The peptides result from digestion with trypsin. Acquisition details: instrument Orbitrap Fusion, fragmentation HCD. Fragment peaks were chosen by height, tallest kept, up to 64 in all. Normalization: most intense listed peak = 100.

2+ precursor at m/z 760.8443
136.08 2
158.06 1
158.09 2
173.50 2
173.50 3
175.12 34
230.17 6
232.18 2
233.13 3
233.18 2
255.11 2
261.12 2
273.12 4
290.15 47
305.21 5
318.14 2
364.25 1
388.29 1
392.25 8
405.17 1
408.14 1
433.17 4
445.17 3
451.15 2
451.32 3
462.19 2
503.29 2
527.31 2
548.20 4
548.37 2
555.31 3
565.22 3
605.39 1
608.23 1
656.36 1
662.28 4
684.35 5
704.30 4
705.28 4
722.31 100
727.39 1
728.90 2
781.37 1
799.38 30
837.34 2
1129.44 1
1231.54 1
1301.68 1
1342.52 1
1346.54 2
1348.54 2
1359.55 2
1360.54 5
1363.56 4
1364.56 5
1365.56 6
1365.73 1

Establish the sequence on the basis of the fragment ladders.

The precursor, m/z 760.8443 with charge state 2+, has neutral mass 1519.674 Da.

We read the y series from the C-terminus, starting from water plus a proton (19.018):
y1 175.12: +156.10 = R
y2 290.15: +115.03 = D
y3 405.17: +115.02 = D
y4 462.19: +57.02 = G
y6 722.31: +260.12 = perhaps L/I + M(+15.99), or P + Y (order unknown)
y7 837.34: +115.03 = D
y9 1129.44: +292.10 = perhaps E + Y (order unknown)
The last y ion falls 391.24 short of MH+, which corresponds to S with the terminal +304.21

The b-ion series, read from the N-terminus, with a start of 1.007 (one proton):
b1 392.25: +391.24 = S with the terminal +304.21
b2 555.31: +163.06 = Y
b3 684.35: +129.04 = E
b4 799.38: +115.03 = D
b 1231.54: +432.16 = unidentified residues
Last b ion to whole peptide (MH+, less water): 271.13 = perhaps D + R (order unknown)

Result: [TMTpro]-SYED[260.12 Da]GDDR, incomplete where a mass is shown.

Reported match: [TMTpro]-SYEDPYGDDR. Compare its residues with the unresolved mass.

The gap of 260.12 is PY, calculated 260.116.
Calculated mass 1519.675 Da; observed 1519.674 Da.

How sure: 99%
Explained peaks: 136.08 = immonium Y; 158.09 = y1-NH3; 175.12 = y1; 233.13 = internal PY-CO; 261.12 = internal PY; 273.12 = y2-NH3; 290.15 = y2; 305.21 = intact tag; 318.14 = internal PYG; 364.25 = a1; 392.25 = b1; 405.17 = y3; 408.14 = internal YED; 433.17 = internal DPYG; 445.17 = y4-NH3; 451.15 = internal YGDD; 462.19 = y4; 527.31 = a2; 548.20 = internal PYGDD; 555.31 = b2; 565.22 = y9++; 608.23 = y5-NH3; 656.36 = a3; 684.35 = b3; 704.30 = y6-H2O; 705.28 = y6-NH3; 722.31 = y6; 781.37 = b4-H2O; 799.38 = b4; 837.34 = y7; 1129.44 = y9; 1231.54 = b8